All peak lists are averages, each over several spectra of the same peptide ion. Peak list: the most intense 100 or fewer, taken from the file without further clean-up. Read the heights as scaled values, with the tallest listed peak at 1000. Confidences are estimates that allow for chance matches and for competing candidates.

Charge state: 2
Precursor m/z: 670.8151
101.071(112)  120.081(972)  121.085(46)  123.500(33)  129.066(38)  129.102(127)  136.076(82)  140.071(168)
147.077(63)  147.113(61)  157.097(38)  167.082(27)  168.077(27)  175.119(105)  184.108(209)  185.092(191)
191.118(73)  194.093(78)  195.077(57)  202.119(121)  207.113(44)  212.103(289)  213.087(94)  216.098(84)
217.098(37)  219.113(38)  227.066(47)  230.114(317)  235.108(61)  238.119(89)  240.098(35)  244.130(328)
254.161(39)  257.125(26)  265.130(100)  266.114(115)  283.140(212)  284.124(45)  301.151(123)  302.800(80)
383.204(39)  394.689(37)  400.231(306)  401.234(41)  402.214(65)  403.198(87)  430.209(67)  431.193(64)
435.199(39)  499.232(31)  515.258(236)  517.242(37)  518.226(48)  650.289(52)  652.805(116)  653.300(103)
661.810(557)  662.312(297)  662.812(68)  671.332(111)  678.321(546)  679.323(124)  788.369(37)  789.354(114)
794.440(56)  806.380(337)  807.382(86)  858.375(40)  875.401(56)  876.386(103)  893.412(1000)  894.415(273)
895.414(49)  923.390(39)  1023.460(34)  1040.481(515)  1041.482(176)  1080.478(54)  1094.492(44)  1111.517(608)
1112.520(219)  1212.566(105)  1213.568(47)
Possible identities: {"QTAFSQYDRPQ": "firm"}
Calculated monoisotopic mass: 1339.6157 Da; Explained intensity: 81%; Backbone bonds with an ion: 10 of 10; From protein: Bifunctional aldehyde-alcohol dehydrogenase AdhE (adhE, P0A9Q7); Order not shown by the fragments: none
Peaks accounted for:
101.071	a1
120.081	imm(F)
121.085	imm(F) 13C
129.066	y1-H2O
136.076	imm(Y)
147.077	y1
191.118	int AF-CO
202.119	a2
207.113	int FS-CO
212.103	b2-H2O
213.087	b2-NH3
216.098	int SQ
217.098	int FS-H2O
219.113	int AF
230.114	b2
235.108	int FS
244.130	y2
254.161	int RP
283.140	b3-H2O
284.124	b3-NH3
301.151	b3
383.204	y3-NH3
394.689	y6-H2O^2
400.231	y3
401.234	y3 13C
430.209	b4-H2O
431.193	b4-NH3
435.199	int YDR
515.258	y4
517.242	b5-H2O
518.226	b5-NH3
661.810	precursor-H2O^2
662.312	precursor-H2O^2 13C
662.812	precursor-H2O^2 13C2
678.321	y5
679.323	y5 13C
788.369	y6-H2O
789.354	y6-NH3
806.380	y6
807.382	y6 13C
875.401	y7-H2O
876.386	y7-NH3
893.412	y7
894.415	y7 13C
895.414	y7 13C2
923.390	b8-H2O
1023.460	y8-NH3
1040.481	y8
1041.482	y8 13C
1080.478	b9-NH3
1094.492	y9-NH3
1111.517	y9
1112.520	y9 13C
1212.566	y10
1213.568	y10 13C

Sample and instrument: Sample source (organism): Escherichia coli. Fragmentation type: HCD.